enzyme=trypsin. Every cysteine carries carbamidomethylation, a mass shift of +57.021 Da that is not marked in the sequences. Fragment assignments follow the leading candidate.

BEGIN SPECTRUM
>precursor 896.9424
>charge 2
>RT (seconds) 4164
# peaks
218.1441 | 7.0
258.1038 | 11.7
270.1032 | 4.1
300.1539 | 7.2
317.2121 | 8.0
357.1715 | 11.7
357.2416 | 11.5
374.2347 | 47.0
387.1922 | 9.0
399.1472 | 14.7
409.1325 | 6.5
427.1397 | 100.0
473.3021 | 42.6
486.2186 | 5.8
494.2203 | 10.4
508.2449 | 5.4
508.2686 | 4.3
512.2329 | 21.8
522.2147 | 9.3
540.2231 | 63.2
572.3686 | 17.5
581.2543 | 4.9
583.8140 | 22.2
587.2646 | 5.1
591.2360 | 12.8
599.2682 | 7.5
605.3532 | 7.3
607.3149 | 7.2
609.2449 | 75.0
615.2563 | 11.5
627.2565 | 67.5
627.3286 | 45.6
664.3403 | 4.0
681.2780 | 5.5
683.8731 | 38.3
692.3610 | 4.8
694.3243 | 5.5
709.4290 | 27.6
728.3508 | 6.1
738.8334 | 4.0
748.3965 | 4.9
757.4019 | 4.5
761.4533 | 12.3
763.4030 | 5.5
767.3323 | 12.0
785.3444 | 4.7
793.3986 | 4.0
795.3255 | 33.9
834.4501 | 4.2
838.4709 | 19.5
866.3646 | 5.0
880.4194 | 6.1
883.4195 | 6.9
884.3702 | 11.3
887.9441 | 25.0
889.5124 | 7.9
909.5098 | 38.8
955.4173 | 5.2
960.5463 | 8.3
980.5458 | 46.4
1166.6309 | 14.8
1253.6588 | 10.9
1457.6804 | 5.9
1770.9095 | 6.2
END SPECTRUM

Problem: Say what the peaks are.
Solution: 218.1441: y2, 317.2121: y3, 374.2347: y4, 473.3021: y5, 572.3686: y6, 709.4290: y7, 838.4709: y8, 909.5098: y9, 980.5458: y10, 1166.6309: y11, 583.8140: y11^2, 1253.6588: y12, 627.3286: y12^2, 683.8731: y13^2, 748.3965: y14^2, 427.1397: b4, 540.2231: b5, 627.2565: b6, 884.3702: b8, 955.4173: b9, 738.8334: b14^2, 409.1325: b4-18, 522.2147: b5-18, 609.2449: b6-18, 795.3255: b7-18, 866.3646: b8-18, 270.1032: a3, 399.1472: a4, 512.2329: a5, 887.9441: precursor-18^2, 300.1539: internal GEL

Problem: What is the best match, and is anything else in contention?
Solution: [-17.0265]-QEGELSWAAEHVVGVAK - almost certain

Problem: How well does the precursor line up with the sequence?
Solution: Calculation gives m/z 896.9469, hence an error of -5.0 ppm.

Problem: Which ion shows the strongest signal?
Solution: At m/z 427.1397: b4, corresponding to the first 4 residues (QEGE), charge 1+.

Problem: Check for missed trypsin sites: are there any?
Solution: No.